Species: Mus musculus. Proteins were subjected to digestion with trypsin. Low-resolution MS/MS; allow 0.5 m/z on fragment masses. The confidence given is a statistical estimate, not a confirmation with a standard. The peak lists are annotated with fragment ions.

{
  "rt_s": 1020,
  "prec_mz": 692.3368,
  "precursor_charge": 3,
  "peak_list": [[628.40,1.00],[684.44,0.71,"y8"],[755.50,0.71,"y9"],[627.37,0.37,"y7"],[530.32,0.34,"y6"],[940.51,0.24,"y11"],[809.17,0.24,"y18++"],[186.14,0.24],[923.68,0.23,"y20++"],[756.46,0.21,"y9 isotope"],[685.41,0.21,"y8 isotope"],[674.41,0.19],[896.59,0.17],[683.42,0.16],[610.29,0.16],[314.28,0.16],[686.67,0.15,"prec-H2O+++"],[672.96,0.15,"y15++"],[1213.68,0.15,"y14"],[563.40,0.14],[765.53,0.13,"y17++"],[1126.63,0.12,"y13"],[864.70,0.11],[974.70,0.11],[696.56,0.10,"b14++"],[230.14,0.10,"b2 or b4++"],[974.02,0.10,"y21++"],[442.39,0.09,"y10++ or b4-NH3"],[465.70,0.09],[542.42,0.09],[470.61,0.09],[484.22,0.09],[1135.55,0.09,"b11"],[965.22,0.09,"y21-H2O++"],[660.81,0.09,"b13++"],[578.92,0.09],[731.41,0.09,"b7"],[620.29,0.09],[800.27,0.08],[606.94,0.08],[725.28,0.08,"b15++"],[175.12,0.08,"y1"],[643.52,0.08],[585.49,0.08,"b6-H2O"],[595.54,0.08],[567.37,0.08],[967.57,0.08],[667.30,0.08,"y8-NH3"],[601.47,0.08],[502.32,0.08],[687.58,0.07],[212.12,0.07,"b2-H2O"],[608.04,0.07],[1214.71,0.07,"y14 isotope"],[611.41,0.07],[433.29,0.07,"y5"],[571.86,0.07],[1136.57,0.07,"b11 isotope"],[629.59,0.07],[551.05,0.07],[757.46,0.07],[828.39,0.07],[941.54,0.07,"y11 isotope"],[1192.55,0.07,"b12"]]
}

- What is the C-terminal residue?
  R, that is, arginine.

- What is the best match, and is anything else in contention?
  * KTTQSGQMSGEGKAGPPGGGSR 99%

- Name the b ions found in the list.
  b7, b11, b12, b13, b14 and b15.

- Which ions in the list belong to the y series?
  y1, y5, y6, y7, y8, y9, y11, y13, y14, y15, y17, y18, y20 and y21.